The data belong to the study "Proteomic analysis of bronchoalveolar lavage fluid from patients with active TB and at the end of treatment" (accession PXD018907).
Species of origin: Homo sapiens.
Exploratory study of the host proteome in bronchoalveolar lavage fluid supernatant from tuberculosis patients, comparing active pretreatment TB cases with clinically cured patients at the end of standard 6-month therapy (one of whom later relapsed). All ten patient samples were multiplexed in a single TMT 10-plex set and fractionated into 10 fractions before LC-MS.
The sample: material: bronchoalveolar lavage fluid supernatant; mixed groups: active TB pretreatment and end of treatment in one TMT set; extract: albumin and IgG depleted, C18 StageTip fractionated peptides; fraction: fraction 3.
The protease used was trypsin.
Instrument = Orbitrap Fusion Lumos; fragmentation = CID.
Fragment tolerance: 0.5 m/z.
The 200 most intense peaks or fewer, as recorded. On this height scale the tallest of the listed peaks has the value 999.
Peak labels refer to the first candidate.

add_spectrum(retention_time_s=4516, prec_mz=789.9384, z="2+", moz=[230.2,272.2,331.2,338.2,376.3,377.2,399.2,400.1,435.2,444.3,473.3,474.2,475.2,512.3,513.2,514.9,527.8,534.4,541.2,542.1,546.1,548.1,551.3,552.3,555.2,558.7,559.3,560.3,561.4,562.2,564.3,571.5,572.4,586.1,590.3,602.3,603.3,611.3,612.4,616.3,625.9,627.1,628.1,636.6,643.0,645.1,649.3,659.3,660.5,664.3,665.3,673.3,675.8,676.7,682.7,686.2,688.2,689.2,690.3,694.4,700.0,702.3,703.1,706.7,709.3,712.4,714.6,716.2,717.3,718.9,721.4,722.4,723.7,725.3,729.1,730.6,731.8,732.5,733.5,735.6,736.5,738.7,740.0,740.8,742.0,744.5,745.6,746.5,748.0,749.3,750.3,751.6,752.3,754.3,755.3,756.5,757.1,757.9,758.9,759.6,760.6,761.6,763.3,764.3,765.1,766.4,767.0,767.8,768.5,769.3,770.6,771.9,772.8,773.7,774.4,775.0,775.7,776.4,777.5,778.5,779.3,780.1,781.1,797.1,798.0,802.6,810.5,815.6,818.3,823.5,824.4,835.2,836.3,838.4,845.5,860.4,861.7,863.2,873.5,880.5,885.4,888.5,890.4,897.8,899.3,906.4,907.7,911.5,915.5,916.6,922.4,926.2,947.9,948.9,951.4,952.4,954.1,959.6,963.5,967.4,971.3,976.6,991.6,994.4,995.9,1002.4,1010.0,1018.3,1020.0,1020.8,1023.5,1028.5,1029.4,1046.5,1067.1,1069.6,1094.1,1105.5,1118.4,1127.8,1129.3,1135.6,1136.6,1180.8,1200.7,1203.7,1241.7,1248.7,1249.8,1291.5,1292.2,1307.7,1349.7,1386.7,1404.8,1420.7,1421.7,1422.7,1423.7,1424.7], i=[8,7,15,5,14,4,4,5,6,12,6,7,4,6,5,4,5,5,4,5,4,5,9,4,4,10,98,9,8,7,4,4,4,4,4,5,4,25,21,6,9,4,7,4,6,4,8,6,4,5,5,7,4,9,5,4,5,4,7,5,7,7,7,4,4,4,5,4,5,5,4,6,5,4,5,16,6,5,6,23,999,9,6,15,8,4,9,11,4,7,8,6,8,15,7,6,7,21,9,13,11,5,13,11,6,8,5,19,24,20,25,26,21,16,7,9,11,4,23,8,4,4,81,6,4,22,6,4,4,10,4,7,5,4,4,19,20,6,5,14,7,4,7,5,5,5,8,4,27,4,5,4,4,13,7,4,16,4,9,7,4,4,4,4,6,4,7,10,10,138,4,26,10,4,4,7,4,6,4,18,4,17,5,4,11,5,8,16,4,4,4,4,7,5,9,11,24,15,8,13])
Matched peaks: 559.3 b3, 560.3 b3 13C, 777.5 y6, 778.5 y6 13C, 781.1 precursor-H2O²⁺, 802.6 b6, 915.5 b7, 916.6 b7 13C, 1020.8 y9, 1028.5 b8, 1029.4 b8 13C
Peptide matches:
1. [TMT6plex]-TLDGGELIVNYR - almost certain
Elemental formula: C67[13C]4H116N17[15N]O22
Precursor error: +0.4 ppm
Matched intensity: 15%
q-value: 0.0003
Species: Homo sapiens
Observed mass: 1577.862 Da